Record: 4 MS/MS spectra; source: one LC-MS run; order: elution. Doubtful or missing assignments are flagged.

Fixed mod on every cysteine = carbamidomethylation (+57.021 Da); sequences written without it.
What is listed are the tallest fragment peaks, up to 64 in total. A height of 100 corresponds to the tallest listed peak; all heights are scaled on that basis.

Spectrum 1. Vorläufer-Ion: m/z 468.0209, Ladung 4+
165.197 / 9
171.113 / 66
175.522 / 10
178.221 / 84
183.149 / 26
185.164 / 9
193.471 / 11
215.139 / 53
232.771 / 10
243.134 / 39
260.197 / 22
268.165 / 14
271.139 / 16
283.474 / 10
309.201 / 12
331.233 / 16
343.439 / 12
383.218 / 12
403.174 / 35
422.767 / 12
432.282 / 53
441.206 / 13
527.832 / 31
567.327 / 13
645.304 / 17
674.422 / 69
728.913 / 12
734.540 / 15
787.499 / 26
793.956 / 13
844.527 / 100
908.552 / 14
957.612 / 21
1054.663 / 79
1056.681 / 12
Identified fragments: nothing assigned
Proposed peptides: no peptide assigned
Neutral mass: 1868.054 Da

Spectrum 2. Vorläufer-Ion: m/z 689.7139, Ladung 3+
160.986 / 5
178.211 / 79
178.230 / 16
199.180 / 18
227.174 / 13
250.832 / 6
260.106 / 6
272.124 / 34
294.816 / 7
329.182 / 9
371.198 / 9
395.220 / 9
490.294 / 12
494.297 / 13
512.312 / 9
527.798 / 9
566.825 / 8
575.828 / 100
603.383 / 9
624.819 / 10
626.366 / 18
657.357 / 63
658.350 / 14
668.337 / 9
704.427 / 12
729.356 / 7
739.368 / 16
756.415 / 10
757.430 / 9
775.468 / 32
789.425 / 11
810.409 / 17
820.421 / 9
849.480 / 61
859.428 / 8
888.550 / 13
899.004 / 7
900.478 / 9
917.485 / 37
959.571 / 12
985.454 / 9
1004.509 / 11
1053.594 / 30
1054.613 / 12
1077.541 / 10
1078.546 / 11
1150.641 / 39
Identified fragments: nothing assigned
Proposed peptides: not identified
Neutral mass: 2066.120 Da

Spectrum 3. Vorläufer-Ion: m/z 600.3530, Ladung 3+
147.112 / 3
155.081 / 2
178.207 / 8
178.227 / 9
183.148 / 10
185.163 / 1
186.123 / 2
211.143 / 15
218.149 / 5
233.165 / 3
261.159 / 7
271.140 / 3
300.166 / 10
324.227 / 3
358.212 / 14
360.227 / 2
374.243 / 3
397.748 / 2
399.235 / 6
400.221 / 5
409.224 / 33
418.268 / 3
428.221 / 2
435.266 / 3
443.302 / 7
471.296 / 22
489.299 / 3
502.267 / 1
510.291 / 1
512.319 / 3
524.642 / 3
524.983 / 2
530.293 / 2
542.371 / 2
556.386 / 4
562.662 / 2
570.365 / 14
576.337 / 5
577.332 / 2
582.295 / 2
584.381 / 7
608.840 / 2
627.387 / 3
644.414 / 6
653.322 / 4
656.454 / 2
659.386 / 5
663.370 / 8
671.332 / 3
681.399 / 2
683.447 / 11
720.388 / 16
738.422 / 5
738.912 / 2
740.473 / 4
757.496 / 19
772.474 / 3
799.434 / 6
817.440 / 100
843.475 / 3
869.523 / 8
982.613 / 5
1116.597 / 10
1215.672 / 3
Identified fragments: nothing assigned
Proposed peptides: unidentified
Neutral mass: 1798.037 Da

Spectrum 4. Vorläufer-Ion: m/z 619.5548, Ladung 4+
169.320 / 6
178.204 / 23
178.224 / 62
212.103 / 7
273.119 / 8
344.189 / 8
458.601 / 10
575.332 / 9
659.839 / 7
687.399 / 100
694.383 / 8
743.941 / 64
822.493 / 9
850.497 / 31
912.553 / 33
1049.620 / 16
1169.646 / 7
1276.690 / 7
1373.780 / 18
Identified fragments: nothing assigned
Proposed peptides: no peptide assigned
Neutral mass: 2474.190 Da

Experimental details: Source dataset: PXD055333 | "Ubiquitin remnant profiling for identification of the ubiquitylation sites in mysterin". Source species: Homo sapiens. Conditions of this sample: strain: HEK293T; material: cells; genotype: mysterin ATPase mutant (K2426A/K2775A) overexpression; extract: K-ε-GG ubiquitin remnant peptide enrichment. enzyme=trypsin. Note that the data were acquired on Orbitrap Fusion Lumos with HCD fragmentation.